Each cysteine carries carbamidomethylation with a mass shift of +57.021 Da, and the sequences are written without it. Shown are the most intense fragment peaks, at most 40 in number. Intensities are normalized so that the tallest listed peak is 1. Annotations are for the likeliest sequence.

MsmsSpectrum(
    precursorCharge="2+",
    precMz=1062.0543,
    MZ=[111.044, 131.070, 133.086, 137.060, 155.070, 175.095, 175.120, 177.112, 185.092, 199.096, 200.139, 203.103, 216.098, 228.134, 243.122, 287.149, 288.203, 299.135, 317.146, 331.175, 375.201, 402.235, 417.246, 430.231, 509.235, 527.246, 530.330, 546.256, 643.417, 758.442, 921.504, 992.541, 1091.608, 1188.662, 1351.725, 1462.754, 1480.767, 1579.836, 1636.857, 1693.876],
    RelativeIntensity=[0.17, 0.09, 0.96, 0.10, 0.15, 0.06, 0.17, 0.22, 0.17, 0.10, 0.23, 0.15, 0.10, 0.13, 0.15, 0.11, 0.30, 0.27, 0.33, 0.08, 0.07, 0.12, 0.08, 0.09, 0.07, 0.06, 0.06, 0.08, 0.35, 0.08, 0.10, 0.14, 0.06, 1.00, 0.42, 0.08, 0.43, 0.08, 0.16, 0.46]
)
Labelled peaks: y1 +R 175.120; y2 +L 288.203; y3 +E 417.246; y4 +I 530.330; y5 +I 643.417; y6 +D 758.442; y7 +Y 921.504; y8 +A 992.541; y9 +V 1091.608; y10 +P 1188.662; y11 +Y 1351.725; y12 +E 1480.767; y13 +V 1579.836; y14 +G 1636.857; y15 +G 1693.876; b2 +TT 203.103; b3 +N 317.146; b4 +I 430.231; y12-H2O 1462.754; b2-H2O 185.092; b3-H2O 299.135; b6-NH3 527.246; a4 402.235; internal NI-CO 200.139; internal TN 216.098; internal NI 228.134; internal PVAYD 546.256
Top hit: TTNIGGVEYPVAYDIIELR
Conf.: 0.99
Elemental formula: C96H151N23O31
Calculated mass: 2122.0946 Da
Precursor error: -0.3 ppm
Share of listed intensity explained: 71%
Bond coverage: 17 of 18
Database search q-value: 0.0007
Precursor neutral mass: 2122.094 Da
Residues whose order the peaks leave open: none

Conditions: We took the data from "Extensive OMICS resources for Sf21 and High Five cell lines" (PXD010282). Species in the dataset: Spodoptera frugiperda and Trichoplusia ni. Sample details: strain: Sf21; material: cells; extract: tryptic peptides, high pH reversed-phase prefractionated; method: MaxQuant Andromeda peak list, HCD FTMS. Cleavage enzyme: trypsin. Fragments with a clear isotope pattern were recalculated as singly charged ions.